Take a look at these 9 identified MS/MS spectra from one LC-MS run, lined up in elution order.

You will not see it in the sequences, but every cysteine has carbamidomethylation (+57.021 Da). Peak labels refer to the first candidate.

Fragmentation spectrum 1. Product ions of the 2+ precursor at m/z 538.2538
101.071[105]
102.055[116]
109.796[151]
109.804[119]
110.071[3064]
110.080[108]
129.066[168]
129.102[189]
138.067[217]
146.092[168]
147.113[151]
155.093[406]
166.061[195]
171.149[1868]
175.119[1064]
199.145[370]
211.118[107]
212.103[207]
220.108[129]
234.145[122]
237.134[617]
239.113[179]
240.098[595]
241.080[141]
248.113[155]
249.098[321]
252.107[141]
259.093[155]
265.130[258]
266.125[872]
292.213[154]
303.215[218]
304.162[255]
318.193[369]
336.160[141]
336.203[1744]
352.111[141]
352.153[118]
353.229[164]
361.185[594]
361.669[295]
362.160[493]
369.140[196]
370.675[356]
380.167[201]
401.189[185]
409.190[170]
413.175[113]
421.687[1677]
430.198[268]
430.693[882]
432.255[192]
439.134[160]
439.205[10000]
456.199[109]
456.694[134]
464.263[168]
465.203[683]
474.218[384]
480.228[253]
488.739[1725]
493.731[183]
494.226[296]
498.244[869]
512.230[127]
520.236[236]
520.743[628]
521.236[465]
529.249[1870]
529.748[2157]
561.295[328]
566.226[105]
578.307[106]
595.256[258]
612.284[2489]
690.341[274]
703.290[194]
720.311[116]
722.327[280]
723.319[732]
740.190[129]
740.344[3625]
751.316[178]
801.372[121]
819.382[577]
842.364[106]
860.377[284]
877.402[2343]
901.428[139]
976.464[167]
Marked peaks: 147.113 is y1, 303.215 is y2, 432.255 is y3, 561.295 is y4, 690.341 is y5, 819.382 is y6, 474.218 is y7++, 465.203 is b7++, 129.102 is y1-H2O, 801.372 is y6-H2O, 401.189 is y6-H2O++, 239.113 is b2-H2O, 240.098 is b2-NH3, 369.140 is b3-NH3, 456.199 is b7-H2O++, 456.694 is b7-NH3++, 101.071 is a1, 529.249 is precursor-H2O++, 529.748 is precursor-NH3++, 102.055 is immonium E
Putative peptide: QQEEEERK 99%
Formula: C42H70N14O19 | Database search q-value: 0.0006
Likely co-fragmented peptide: VVHQNHGER, charge 2, m/z 538.27; its peaks: 175.119 is y1, 199.145 is b2, 304.162 is y2, 336.203 is b3, 361.185 is y3, 464.263 is b4, 498.244 is y4, 578.307 is b5, 612.284 is y5, 740.344 is y6, 877.402 is y7, 901.428 is b8, 976.464 is y8

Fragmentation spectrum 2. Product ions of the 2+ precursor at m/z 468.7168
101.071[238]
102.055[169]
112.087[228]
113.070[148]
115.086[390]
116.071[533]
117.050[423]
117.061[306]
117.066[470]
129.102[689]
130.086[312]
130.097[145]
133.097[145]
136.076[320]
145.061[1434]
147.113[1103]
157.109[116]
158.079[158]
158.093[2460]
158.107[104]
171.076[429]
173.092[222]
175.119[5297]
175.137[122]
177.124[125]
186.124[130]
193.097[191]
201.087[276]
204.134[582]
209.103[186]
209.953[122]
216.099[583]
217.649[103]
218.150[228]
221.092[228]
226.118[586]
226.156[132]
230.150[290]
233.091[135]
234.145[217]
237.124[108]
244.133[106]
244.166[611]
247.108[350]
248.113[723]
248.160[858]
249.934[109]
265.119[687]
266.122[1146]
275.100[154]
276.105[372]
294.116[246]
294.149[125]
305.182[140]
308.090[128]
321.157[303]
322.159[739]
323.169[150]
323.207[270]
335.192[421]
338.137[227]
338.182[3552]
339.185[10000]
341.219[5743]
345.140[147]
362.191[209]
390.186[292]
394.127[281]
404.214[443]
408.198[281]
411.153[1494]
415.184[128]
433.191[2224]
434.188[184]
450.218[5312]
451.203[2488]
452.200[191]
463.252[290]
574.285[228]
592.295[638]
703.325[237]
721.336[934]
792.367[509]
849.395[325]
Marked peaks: 147.113 is y1, 234.145 is y2, 335.192 is y3, 463.252 is y4, 592.295 is y5, 721.336 is y6, 792.367 is y7, 849.395 is y8, 145.061 is b2, 216.099 is b3, 345.140 is b4, 129.102 is y1-H2O, 130.086 is y1-NH3, 574.285 is y5-H2O, 703.325 is y6-H2O, 117.066 is a2, 101.071 is immonium Q, 102.055 is immonium E
Putative peptide: SGAEEQTSK 90%
Formula: C36H61N11O18 | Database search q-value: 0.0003 | From protein: Trans-Golgi network integral membrane protein 2 (TGOLN2, O43493) | Residues: 238-246

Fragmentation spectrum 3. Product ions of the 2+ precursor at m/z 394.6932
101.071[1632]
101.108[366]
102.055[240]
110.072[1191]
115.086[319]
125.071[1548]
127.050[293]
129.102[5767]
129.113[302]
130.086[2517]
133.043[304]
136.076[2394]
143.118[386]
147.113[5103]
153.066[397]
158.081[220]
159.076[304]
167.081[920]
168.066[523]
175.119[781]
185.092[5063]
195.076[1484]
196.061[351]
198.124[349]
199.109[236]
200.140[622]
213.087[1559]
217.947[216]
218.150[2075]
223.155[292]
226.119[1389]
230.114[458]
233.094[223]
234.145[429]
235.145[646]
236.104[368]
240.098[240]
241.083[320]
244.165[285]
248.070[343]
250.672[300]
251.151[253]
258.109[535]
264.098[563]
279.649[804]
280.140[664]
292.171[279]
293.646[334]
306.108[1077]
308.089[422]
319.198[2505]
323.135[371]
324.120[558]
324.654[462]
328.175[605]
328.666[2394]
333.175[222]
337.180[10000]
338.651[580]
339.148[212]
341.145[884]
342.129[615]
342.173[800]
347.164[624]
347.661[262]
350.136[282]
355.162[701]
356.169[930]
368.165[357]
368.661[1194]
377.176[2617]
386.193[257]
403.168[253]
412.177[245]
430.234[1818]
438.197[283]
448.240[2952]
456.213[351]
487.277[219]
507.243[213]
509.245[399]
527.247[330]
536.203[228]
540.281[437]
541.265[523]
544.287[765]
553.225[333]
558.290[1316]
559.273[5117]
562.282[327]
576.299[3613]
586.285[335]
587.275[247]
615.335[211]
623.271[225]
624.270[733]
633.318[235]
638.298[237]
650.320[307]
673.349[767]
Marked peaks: 147.113 is y1, 218.150 is y2, 319.198 is y3, 448.240 is y4, 576.299 is y5, 673.349 is y6, 337.180 is y6++, 213.087 is b2, 341.145 is b3, 129.102 is y1-H2O, 130.086 is y1-NH3, 200.140 is y2-H2O, 430.234 is y4-H2O, 558.290 is y5-H2O, 559.273 is y5-NH3, 279.649 is y5-H2O++, 280.140 is y5-NH3++, 328.175 is y6-H2O++, 328.666 is y6-NH3++, 195.076 is b2-H2O, 323.135 is b3-H2O, 324.120 is b3-NH3, 553.225 is b5-H2O, 185.092 is a2, 198.124 is internal-PQ-CO, 226.119 is internal-PQ, 230.114 is internal-QE-CO, 240.098 is internal-QE-H2O, 258.109 is internal-QE, 355.162 is internal-PQE, 456.213 is internal-PQET, 527.247 is internal-PQETA, 101.071 is immonium Q, 101.108 is immonium K, 102.055 is immonium E
Putative peptide: DPQETAK 99%
Formula: C32H53N9O14 | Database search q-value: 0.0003 | From protein: Major vault protein (MVP, Q14764) | Residues: 554-560

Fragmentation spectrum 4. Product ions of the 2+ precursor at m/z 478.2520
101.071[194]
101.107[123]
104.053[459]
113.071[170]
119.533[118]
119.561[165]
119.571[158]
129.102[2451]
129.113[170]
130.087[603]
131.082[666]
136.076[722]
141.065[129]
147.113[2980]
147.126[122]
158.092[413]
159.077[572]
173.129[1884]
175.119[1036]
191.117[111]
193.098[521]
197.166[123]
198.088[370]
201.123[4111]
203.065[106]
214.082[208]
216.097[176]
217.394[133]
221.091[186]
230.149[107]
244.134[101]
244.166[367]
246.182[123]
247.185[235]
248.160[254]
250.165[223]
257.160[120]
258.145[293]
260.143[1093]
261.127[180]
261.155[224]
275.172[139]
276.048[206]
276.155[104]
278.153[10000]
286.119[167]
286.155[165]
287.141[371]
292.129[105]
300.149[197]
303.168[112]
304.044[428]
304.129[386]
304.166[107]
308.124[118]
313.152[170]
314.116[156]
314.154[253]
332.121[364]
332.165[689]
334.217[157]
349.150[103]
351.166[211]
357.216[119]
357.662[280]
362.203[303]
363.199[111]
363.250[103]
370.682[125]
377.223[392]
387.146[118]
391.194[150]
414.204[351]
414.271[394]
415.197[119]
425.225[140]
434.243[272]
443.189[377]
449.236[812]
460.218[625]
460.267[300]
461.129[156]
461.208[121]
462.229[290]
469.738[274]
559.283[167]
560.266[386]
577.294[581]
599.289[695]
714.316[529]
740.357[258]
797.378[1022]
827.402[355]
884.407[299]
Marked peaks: 175.119 is y1, 391.194 is y3, 462.229 is y4, 599.289 is y5, 300.149 is y5++, 714.316 is y6, 357.662 is y6++, 827.402 is y7, 414.204 is y7++, 357.216 is b3, 158.092 is y1-NH3, 349.150 is y6-NH3++, 101.107 is a1, 469.738 is precursor-NH3++, 129.113 is immonium R
Putative peptide: KLDHATDR 90%
Formula: C39H66N14O14 | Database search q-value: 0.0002 | From protein: Dystonin (DST, Q03001) | Residues: 4017-4024
Likely co-fragmented peptide: ASGYQSSQK, charge 2, m/z 478.23; its peaks: 147.113 is y1, 159.077 is b2, 216.097 is b3, 275.172 is y2, 362.203 is y3, 449.236 is y4, 577.294 is y5, 740.357 is y6, 797.378 is y7, 884.407 is y8

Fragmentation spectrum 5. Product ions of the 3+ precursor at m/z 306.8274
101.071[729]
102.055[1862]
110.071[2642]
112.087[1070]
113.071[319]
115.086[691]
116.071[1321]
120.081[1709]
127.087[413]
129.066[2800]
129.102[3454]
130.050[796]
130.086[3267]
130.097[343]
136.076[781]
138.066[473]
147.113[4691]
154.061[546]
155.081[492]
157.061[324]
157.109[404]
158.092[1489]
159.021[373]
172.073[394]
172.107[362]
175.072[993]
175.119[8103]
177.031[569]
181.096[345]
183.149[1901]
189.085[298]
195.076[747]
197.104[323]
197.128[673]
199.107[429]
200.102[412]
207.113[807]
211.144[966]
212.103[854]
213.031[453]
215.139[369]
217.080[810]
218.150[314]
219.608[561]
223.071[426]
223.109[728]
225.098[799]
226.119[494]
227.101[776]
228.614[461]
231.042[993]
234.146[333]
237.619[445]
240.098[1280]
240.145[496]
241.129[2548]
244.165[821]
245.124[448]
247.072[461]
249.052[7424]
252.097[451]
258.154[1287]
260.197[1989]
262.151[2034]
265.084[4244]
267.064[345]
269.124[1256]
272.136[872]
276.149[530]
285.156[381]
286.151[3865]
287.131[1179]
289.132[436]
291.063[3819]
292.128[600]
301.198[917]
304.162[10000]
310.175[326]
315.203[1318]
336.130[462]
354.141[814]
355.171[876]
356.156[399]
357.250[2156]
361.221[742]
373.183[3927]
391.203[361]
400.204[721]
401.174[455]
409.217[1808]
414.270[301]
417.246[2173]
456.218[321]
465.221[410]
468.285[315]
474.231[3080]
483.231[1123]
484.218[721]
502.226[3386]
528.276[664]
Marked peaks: 175.119 is y1, 304.162 is y2, 417.246 is y3, 258.154 is b2, 373.183 is b3, 502.226 is b4, 157.109 is y1-H2O, 158.092 is y1-NH3, 286.151 is y2-H2O, 287.131 is y2-NH3, 528.276 is y4-H2O, 400.204 is y6-H2O++, 240.145 is b2-H2O, 241.129 is b2-NH3, 355.171 is b3-H2O, 356.156 is b3-NH3, 484.218 is b4-H2O, 474.231 is a4, 102.055 is immonium E, 112.087 is immonium R-NH3
Putative peptide: TRDELER 99%
Formula: C36H63N13O15 | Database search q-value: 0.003

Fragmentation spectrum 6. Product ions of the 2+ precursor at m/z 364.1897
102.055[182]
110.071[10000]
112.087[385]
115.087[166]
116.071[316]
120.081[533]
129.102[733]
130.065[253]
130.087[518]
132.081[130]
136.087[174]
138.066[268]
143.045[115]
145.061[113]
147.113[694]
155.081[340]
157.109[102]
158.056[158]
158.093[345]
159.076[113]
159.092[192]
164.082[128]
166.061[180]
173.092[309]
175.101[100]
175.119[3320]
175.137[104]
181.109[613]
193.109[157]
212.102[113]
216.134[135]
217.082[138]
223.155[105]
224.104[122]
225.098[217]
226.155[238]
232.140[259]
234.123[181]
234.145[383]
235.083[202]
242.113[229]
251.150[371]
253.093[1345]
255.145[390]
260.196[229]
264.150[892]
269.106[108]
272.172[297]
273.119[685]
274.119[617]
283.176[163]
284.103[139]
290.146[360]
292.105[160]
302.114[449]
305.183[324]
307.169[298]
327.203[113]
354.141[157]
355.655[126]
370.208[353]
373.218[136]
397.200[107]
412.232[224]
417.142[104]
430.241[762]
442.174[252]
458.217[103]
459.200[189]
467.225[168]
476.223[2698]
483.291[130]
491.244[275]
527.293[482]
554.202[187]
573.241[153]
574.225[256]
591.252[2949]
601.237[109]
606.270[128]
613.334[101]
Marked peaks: 175.119 is y1, 272.172 is y2, 373.218 is y3, 430.241 is y4, 527.293 is y5, 264.150 is y5++, 157.109 is y1-H2O, 158.093 is y1-NH3, 255.145 is y2-NH3, 412.232 is y4-H2O, 102.055 is a1, 173.092 is a2, 112.087 is immonium R-NH3
Putative peptide: EAPGTPR 98%
Formula: C30H50N10O11 | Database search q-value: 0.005 | From protein: NHS-like protein 3 (NHSL3, Q9P206) | Residues: 181-187

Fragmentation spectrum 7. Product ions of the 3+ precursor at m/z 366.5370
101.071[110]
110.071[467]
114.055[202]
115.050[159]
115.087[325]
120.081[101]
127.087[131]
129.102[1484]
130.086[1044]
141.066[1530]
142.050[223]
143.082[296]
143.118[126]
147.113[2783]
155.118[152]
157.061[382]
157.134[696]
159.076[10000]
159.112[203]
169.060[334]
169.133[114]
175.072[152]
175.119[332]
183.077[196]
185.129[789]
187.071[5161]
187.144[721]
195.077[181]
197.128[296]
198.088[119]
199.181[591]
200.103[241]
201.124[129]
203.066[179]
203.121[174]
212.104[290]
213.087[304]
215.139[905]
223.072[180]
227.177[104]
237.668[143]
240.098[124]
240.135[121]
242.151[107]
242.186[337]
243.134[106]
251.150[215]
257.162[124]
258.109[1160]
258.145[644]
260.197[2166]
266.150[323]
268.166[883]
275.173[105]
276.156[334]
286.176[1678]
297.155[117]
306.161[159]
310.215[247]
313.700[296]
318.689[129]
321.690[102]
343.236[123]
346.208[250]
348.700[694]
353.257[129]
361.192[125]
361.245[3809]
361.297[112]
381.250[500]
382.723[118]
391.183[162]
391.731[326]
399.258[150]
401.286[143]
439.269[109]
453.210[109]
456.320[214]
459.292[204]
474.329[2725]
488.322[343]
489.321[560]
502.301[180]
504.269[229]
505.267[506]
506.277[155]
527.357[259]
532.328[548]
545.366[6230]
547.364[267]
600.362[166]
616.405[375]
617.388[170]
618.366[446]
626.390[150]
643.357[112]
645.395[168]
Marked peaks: 147.113 is y1, 275.173 is y2, 346.208 is y3, 459.292 is y4, 645.395 is y6, 391.731 is y7++, 203.066 is b2, 453.210 is b4, 129.102 is y1-H2O, 130.086 is y1-NH3, 257.162 is y2-H2O, 258.145 is y2-NH3, 382.723 is y7-H2O++, 439.269 is y8-H2O++, 175.072 is a2, 101.071 is immonium Q, 110.071 is immonium H
Putative peptide: SDLHSVLAQK 90%
Formula: C47H80N14O16 | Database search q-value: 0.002 | From protein: Autophagy-related protein 16-1 (ATG16L1, Q676U5) | Residues: 46-55

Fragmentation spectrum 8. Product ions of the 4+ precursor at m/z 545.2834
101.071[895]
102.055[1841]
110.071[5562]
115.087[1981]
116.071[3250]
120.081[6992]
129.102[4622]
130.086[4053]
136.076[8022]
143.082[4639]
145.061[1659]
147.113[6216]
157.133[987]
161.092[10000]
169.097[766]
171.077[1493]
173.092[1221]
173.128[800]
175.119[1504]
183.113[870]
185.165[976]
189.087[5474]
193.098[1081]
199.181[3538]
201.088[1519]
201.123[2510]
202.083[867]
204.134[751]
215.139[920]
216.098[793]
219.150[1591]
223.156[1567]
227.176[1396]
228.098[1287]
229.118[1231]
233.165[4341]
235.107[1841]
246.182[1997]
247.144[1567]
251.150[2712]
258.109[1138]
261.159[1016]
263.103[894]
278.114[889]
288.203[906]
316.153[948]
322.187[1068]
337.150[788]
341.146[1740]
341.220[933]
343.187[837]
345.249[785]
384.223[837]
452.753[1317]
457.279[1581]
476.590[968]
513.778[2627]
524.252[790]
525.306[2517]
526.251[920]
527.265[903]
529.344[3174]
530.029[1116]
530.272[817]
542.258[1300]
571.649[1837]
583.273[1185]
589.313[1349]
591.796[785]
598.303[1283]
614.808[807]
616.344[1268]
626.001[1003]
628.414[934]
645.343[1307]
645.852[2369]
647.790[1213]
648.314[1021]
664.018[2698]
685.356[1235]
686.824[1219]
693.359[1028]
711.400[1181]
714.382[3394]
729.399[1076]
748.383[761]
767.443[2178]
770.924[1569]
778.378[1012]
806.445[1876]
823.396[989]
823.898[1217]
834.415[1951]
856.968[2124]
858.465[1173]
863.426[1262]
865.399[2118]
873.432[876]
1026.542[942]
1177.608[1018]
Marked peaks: 147.113 is y1, 246.182 is y2, 345.249 is y3, 173.128 is y3++, 767.443 is y7, 384.223 is y7++, 452.753 is y8++, 1177.608 is y11, 589.313 is y11++, 645.852 is y12++, 714.382 is y13++, 476.590 is y13+++, 770.924 is y14++, 806.445 is y15++, 856.968 is y16++, 571.649 is y16+++, 626.001 is y17+++, 664.018 is y19+++, 189.087 is b2, 129.102 is y1-H2O, 130.086 is y1-NH3, 171.077 is b2-H2O, 228.098 is b3-H2O, 161.092 is a2, 202.083 is internal-SGG, 278.114 is internal-GGY, 322.187 is internal-ALH, 102.055 is immonium E, 110.071 is immonium H, 136.076 is immonium Y
Putative peptide: TSGGYTALHLAAMHGHVEVVK 99%
Formula: C96H152N28O28S | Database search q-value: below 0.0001 | From protein: Ankyrin repeat domain-containing protein SOWAHC (SOWAHC, Q53LP3) | Residues: 338-358

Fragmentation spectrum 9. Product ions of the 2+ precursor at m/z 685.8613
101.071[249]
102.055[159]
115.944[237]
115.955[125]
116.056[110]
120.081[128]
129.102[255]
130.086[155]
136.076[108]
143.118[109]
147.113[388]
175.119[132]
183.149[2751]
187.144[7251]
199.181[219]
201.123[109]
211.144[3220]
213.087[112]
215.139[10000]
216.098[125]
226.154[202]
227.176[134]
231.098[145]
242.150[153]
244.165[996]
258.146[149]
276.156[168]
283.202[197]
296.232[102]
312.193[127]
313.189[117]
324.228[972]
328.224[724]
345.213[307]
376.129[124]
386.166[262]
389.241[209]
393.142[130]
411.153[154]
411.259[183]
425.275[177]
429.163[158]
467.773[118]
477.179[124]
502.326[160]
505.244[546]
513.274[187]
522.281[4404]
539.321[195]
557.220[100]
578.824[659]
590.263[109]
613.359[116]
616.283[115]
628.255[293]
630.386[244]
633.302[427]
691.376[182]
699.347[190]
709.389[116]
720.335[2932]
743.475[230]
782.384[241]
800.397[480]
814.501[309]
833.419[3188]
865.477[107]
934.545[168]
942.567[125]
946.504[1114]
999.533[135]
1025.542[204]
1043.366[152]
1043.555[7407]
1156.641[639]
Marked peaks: 147.113 is y1, 276.156 is y2, 389.241 is y3, 502.326 is y4, 630.386 is y5, 743.475 is y6, 814.501 is y7, 942.567 is y8, 429.163 is b4, 557.220 is b5, 628.255 is b6, 129.102 is y1-H2O, 130.086 is y1-NH3, 258.146 is y2-H2O, 613.359 is y5-NH3, 411.153 is b4-H2O, 101.071 is immonium Q, 102.055 is immonium E
Putative peptide: [Gln->pyro-Glu]-QSTEQAIQLLEK 90%
Formula: C59H99N15O22 | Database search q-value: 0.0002 | From protein: Iduronate 2-sulfatase (IDS, P22304) | Residues: 200-211
Likely co-fragmented peptide: TIIPLISQCTPK, charge 2, m/z 685.89; its peaks: 215.139 is b2, 244.165 is y2, 328.224 is b3, 345.213 is y3, 425.275 is b4, 505.244 is y4, 633.302 is y5, 720.335 is y6, 833.419 is y7, 946.504 is y8, 1043.555 is y9, 1156.641 is y10

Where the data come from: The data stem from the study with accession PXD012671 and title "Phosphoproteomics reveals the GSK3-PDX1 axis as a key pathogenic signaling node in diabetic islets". The study covers Homo sapiens and Mus musculus. Sample conditions: material: pancreatic islets. The protease used was trypsin. Note that the data were acquired on Q Exactive with HCD fragmentation.